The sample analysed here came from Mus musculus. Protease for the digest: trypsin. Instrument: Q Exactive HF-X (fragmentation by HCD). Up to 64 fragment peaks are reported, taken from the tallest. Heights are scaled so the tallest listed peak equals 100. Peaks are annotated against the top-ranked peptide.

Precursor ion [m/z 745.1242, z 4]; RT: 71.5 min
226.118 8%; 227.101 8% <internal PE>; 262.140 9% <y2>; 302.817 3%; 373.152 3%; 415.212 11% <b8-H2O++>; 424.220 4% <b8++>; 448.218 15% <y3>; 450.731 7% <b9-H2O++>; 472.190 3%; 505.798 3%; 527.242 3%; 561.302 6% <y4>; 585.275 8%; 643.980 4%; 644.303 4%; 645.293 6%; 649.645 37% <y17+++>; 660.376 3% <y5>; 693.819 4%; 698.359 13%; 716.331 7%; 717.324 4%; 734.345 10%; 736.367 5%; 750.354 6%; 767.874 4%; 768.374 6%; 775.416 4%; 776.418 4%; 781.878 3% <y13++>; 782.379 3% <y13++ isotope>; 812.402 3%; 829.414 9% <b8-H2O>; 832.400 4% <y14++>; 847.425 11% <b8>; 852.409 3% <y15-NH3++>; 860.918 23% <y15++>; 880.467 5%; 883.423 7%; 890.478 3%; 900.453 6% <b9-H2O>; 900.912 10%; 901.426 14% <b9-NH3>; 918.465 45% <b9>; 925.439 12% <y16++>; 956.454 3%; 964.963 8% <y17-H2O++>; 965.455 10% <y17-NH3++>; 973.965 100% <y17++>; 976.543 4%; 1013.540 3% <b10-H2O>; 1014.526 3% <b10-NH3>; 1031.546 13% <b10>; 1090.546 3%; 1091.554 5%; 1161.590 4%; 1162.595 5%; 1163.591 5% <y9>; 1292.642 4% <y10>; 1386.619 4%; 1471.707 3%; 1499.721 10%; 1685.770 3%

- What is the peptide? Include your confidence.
  AIGKDNFTAIPEGTNGVEERMSVIWDK
Assignment confidence: high

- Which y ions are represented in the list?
  y2, y3, y4, y5, y9, y10, y13, y14, y15, y16 and y17.